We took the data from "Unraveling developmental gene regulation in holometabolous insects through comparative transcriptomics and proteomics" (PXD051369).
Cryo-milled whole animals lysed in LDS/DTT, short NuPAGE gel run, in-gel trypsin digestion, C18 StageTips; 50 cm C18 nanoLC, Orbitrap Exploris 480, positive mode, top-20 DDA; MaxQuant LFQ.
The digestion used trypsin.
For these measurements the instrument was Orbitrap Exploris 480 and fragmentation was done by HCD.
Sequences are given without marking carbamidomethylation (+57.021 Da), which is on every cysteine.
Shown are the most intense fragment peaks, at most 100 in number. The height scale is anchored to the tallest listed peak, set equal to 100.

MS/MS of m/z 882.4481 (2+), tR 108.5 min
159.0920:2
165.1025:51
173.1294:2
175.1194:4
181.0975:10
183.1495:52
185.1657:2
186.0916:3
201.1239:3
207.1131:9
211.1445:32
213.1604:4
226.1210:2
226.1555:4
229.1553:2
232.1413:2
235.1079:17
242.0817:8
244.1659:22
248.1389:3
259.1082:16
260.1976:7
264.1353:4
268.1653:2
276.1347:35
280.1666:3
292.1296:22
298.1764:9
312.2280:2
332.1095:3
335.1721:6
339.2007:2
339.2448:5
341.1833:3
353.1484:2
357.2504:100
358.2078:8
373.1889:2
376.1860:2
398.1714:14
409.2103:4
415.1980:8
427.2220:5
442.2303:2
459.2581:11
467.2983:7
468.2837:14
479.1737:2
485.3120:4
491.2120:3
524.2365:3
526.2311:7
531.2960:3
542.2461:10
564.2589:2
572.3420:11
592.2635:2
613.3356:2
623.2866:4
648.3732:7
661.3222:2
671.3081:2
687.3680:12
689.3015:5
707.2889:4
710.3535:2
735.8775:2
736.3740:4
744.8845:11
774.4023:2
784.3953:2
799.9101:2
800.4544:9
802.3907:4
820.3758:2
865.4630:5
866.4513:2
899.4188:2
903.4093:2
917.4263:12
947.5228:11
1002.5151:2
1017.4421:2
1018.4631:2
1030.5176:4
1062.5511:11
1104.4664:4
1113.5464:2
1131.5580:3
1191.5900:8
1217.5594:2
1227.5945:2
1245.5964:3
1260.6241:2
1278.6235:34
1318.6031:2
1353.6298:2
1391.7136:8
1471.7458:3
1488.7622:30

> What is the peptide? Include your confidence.
1. FQPLSEDFLDITNPK (0.99)

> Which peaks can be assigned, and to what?
244.1659 = y2; 358.2078 = y3; 459.2581 = y4; 572.3420 = y5; 687.3680 = y6; 800.4544 = y7; 947.5228 = y8; 1062.5511 = y9; 1191.5900 = y10; 1278.6235 = y11; 1391.7136 = y12; 1488.7622 = y13; 744.8845 = y13 2+; 276.1347 = b2; 373.1889 = b3; 226.1555 = y2-H2O; 341.1833 = y3-NH3; 442.2303 = y4-NH3; 1260.6241 = y11-H2O; 1471.7458 = y13-NH3; 735.8775 = y13-H2O 2+; 736.3740 = y13-NH3 2+; 799.9101 = y14-H2O 2+; 259.1082 = b2-NH3; 248.1389 = a2; 280.1666 = internal-PLS-H2O; 298.1764 = internal-PLS; 332.1095 = internal-SED; 339.2007 = internal-QPL; 376.1860 = internal-DFL; 427.2220 = internal-PLSE; 491.2120 = internal-DFLD; 542.2461 = internal-PLSED

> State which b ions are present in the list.
b2 and b3.